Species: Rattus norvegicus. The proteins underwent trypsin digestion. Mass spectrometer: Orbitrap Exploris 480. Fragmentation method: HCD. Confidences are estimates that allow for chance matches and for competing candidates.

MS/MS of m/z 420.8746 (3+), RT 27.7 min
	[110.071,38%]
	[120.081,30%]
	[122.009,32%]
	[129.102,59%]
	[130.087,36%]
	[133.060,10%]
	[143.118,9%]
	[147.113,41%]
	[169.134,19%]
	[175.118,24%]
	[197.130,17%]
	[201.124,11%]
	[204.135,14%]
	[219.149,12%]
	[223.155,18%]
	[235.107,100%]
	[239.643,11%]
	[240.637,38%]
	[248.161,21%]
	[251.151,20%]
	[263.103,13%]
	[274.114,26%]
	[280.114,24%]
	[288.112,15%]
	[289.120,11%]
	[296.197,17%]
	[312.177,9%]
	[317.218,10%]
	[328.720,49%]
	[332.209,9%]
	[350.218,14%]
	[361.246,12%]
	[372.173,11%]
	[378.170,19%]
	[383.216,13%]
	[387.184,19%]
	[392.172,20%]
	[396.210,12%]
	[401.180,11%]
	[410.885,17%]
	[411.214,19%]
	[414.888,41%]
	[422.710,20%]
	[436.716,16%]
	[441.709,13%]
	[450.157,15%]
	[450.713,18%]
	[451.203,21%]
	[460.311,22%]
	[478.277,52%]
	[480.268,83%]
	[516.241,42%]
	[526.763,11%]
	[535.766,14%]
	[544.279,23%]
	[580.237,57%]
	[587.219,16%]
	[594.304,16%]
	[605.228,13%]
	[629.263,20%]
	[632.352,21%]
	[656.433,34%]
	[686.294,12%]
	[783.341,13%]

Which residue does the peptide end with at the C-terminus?
It is arginine (R).

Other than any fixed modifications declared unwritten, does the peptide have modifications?
The answer is yes: methylthio (MMTS) blocking on C7.

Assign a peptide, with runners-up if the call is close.
HIVQPGC(mmts)PAHR
Match probability: 0.99

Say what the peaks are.
y4 480.27
b4 478.28
y4++ 240.64
imm. H 110.07
y1 175.12
b6 632.35
y7++ 392.17
y5 629.26
b2 251.15
a2 223.16
b3 350.22
y3 383.22
y7 783.34
y6 686.29
b4++ 239.64
b3-H2O 332.21
y2 312.18